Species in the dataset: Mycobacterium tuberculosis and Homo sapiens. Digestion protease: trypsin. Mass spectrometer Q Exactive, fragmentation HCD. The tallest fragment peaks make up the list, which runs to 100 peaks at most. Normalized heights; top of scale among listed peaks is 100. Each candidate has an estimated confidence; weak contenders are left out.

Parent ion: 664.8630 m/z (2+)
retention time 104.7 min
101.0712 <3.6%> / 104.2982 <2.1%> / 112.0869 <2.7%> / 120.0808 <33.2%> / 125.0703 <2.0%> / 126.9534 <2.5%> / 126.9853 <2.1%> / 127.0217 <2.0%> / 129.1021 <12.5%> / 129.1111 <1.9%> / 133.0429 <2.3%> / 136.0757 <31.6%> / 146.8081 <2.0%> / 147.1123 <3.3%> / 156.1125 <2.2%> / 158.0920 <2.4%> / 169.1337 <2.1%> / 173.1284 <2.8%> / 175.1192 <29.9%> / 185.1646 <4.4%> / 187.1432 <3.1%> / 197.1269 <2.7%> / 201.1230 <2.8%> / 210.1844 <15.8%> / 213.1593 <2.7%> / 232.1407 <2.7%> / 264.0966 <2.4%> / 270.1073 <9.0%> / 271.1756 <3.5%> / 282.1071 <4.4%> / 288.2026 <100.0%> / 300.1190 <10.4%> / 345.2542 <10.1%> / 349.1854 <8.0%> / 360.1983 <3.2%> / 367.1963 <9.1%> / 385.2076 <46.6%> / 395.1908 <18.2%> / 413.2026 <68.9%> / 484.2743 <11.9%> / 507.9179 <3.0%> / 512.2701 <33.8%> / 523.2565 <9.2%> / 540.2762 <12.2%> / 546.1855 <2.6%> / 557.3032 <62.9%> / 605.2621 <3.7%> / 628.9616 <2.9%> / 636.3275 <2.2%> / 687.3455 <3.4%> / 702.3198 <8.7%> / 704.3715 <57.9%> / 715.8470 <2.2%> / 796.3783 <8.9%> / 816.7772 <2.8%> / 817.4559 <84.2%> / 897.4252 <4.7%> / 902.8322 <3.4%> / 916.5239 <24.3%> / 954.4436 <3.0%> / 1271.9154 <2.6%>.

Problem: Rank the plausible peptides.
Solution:
* [Gln->pyro-Glu]-QSTLVLFPGDLR - 0.99

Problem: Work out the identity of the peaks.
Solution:
m/z 101.0712: imm Q
m/z 112.0869: imm R-NH3
m/z 120.0808: imm F
m/z 158.0920: y1-NH3
m/z 175.1192: y1
m/z 185.1646: internal LV-CO
m/z 213.1593: internal LV
m/z 270.1073: internal PGD
m/z 271.1756: y2-NH3
m/z 282.1071: b3-H2O
m/z 288.2026: y2
m/z 300.1190: b3
m/z 385.2076: a4
m/z 395.1908: b4-H2O
m/z 413.2026: b4
m/z 484.2743: a5
m/z 512.2701: b5
m/z 540.2762: y5-NH3
m/z 557.3032: y5
m/z 687.3455: y6-NH3
m/z 704.3715: y6
m/z 817.4559: y7
m/z 916.5239: y8

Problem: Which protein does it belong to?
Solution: Matrix metalloproteinase-9 (MMP9, P14780, Homo sapiens), residues 25 to 36.

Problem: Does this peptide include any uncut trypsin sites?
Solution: Missed sites: 0.

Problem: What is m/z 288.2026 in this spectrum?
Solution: That peak, m/z 288.2026, is y2: the last 2 residues (LR), charge 1+.